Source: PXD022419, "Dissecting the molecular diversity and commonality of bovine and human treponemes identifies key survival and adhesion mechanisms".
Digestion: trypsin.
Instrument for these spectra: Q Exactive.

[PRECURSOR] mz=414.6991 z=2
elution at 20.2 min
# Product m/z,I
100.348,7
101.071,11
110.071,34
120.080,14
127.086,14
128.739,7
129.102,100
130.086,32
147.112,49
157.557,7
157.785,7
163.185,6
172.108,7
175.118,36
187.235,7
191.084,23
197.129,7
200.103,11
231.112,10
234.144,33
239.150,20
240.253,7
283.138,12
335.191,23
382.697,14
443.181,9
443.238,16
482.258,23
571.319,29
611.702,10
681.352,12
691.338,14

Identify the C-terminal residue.
Lysine, written K.

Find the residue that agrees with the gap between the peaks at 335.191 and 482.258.
The two peaks differ by 147.067; this matches phenylalanine (F), residue mass 147.068.

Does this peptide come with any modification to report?
Yes, it carries oxidation on M1.

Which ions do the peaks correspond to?
129.102 y1-H2O; 147.112 y1; 234.144 y2; 130.086 y1-NH3; 191.084 a2; 482.258 y4; 335.191 y3; 120.080 immonium F; 382.697 parent-CH4SO^2; 283.138 b3-CH4SO; 681.352 y6; 101.071 immonium Q

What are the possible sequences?
#1 M[+15.9949]AQFTSK | very high, 99%

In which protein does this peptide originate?
Lipoprotein (HMPREF9195_00111, A0AA87NTA4, Treponema medium), residues 148 to 154.